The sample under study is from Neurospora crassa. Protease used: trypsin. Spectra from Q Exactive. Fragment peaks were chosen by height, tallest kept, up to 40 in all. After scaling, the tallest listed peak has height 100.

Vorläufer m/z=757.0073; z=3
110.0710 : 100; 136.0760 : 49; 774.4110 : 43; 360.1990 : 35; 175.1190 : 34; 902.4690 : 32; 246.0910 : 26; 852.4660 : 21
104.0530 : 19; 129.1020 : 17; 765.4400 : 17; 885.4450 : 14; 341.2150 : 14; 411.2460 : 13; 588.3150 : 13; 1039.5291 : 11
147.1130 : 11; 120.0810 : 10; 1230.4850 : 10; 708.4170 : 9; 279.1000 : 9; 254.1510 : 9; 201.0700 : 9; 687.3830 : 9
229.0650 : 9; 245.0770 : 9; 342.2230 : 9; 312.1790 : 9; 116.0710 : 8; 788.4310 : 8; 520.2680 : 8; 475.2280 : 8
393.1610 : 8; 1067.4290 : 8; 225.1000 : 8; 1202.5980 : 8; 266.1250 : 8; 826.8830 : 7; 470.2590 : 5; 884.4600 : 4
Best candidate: MNFSHGSYE(me)YHQSVIDNAR (85%); anything else (15%)
Molecular formula: C98H141N29O32S
Theoretical neutral mass: 2268.0018 Da
Mass error: -0.8 ppm
Share of listed intensity explained: 73%
Bonds covered: 12 of 18
Protein match: Pyruvate kinase (ace-8, Q7RVA8)
Location: 63-81
Precursor neutral mass: 2268.000 Da
Annotation: 175.1190 y1; 360.1990 y3; 475.2280 y4; 588.3150 y5; 687.3830 y6; 774.4110 y7; 902.4690 y8; 1039.5291 y9; 520.2680 y9^2; 1202.5980 y10; 826.8830 y14^2; 246.0910 b2; 393.1610 b3; 1067.4290 b9; 1230.4850 b10; 884.4600 y8-H2O; 885.4450 y8-NH3; 229.0650 b2-NH3; 225.1000 internal SH; 266.1250 internal HQ; 104.0530 imm. M; 110.0710 imm. H; 120.0810 imm. F; 136.0760 imm. Y